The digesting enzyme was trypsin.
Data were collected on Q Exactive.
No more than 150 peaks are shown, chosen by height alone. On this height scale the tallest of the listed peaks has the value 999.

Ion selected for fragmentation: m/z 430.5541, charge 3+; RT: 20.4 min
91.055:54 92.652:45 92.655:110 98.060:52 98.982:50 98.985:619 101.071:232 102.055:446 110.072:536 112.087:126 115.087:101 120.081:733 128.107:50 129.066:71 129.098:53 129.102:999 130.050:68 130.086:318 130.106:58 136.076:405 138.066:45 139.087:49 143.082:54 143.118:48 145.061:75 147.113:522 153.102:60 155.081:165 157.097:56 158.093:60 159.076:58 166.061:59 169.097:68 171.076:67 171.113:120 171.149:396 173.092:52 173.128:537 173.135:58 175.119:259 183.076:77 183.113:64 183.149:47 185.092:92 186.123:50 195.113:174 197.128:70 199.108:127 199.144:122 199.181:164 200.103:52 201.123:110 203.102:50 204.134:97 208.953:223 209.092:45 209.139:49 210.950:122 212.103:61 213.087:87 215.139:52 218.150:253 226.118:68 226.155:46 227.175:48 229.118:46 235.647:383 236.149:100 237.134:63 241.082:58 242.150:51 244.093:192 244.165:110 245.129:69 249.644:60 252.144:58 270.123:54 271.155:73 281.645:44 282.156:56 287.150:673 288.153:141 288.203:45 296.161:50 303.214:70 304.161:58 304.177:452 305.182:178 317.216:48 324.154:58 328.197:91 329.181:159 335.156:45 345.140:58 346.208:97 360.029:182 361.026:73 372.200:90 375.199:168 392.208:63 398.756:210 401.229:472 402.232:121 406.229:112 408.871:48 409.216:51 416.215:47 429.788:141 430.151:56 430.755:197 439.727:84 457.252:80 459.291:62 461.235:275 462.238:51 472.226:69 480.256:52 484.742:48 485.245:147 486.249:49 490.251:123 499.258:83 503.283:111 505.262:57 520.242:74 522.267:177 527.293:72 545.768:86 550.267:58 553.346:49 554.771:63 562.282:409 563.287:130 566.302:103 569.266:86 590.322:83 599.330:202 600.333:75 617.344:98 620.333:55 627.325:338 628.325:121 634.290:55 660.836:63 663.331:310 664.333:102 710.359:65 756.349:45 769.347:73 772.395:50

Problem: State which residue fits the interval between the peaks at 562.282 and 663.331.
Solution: Between the peaks lies a gap of 101.049, matching threonine (T), for which the residue mass is 101.048.

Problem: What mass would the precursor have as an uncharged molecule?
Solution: Neutral mass = 3 × (m/z − 1.00728) = 1288.640 Da.

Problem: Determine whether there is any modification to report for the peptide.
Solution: Nope.

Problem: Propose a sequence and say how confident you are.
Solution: FRPPETTDQAK (very strong, 99%)

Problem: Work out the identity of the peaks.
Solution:
101.07,Imm-Q
102.06,Imm-E
112.09,Imm-R-NH3
120.08,Imm-F
129.10,y1-H2O
130.09,y1-NH3
130.11,y1-H2O isotope
147.11,y1
201.12,y2-NH3
218.15,y2
249.64,b4++
281.65,y5++
287.15,b2-NH3
288.15,b2-NH3 isotope
304.18,b2
305.18,b2 isotope
324.15,int PPE
328.20,y3-H2O
329.18,y3-NH3
345.14,int TDQ
346.21,y3
401.23,b3
402.23,b3 isotope
461.24,y4
462.24,y4 isotope
480.26,int RPPE
484.74,y9-H2O++
562.28,y5
563.29,y5 isotope
599.33,a5
600.33,a5 isotope
627.33,b5
628.33,b5 isotope
663.33,y6
664.33,y6 isotope
710.36,b6-H2O

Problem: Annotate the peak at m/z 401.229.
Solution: m/z 401.229, ion b3, the first 3 residues (FRP), charge 1+.

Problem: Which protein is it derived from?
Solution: Importin 9 (IPO9, A0A671XL07), residues 113 to 123.

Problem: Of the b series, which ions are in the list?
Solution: b2, b3, b4 and b5.

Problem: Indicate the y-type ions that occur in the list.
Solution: y1, y2, y3, y4, y5 and y6.